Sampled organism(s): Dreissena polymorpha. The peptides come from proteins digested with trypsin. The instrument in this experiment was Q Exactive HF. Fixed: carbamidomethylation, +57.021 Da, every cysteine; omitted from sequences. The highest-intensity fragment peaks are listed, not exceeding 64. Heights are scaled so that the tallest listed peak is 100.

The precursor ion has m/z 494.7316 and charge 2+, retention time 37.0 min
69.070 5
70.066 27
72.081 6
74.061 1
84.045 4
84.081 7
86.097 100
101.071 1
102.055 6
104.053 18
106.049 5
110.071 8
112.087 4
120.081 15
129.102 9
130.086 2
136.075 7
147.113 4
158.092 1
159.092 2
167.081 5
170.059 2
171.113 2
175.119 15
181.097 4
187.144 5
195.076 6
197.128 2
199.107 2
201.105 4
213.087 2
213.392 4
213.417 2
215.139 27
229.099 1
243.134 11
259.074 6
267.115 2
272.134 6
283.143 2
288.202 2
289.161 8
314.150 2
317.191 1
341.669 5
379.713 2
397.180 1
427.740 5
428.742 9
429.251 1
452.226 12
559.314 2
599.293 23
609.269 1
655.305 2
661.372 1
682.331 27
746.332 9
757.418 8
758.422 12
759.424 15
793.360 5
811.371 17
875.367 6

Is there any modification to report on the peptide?
Affirmative: oxidation on M3.

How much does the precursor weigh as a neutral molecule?
The expression (m/z − 1.00728) × 2 evaluates to 987.449 Da.

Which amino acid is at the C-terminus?
Arginine, symbol R.

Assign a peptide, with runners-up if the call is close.
1. IEM(ox)FYNR (confidence 0.99)

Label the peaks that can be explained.
84.045  E-H2O immonium
86.097  L/I immonium
102.055  E immonium
104.053  M immonium
112.087  R-NH3 immonium
120.081  F immonium
136.075  Y immonium
158.092  y1-NH3+
175.119  y1+
215.139  a2+
243.134  b2+
272.134  y2-NH3+
289.161  y2+
452.226  y3+
599.293  y4+
682.331  y5-CH4SO+
746.332  y5+
811.371  y6-CH4SO+
875.367  y6+

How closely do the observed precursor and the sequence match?
Theoretical m/z = 494.7315, thus error = +0.2 ppm.